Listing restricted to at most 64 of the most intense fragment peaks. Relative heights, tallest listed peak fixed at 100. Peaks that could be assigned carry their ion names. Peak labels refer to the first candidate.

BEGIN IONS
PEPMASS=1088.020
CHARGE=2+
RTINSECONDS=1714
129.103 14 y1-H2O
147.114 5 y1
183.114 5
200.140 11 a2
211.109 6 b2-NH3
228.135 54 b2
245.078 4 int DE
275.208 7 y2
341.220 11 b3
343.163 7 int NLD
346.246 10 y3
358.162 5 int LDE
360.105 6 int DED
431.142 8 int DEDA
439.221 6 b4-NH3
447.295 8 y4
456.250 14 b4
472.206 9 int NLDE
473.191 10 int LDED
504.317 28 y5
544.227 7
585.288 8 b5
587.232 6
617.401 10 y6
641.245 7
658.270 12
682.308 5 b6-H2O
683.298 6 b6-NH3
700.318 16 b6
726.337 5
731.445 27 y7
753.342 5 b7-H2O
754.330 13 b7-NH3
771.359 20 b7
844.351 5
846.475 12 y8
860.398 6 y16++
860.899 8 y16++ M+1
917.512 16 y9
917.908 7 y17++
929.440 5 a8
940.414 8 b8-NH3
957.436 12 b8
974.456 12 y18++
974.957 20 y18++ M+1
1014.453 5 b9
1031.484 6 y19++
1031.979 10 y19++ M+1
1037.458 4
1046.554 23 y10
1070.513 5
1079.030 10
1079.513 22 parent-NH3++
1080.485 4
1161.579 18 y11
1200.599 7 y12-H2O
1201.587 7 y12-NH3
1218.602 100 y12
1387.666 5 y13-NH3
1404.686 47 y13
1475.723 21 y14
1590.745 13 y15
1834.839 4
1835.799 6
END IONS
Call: LNLDEDAWGDEADNLGTAKK
Chance of being right: 99%
Mods: none
Molecular formula: C92H143N25O36
Monoisotopic mass: 2174.0128 Da
Bond coverage: 19 of 19
Source protein: Porin (DVU_0273, Q72FE1)
Taxon: Nitratidesulfovibrio vulgaris
Neutral mass: 2174.025 Da
Order taken from the database: none

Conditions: The study covers Nitratidesulfovibrio vulgaris str. Hildenborough and Methanococcus maripaludis S2. Sample details: material: whole cells; medium: CCMA medium, anaerobic, 37 °C; time: stationary phase. Protease used: trypsin. Instrument = Orbitrap Exploris 480; fragmentation = HCD.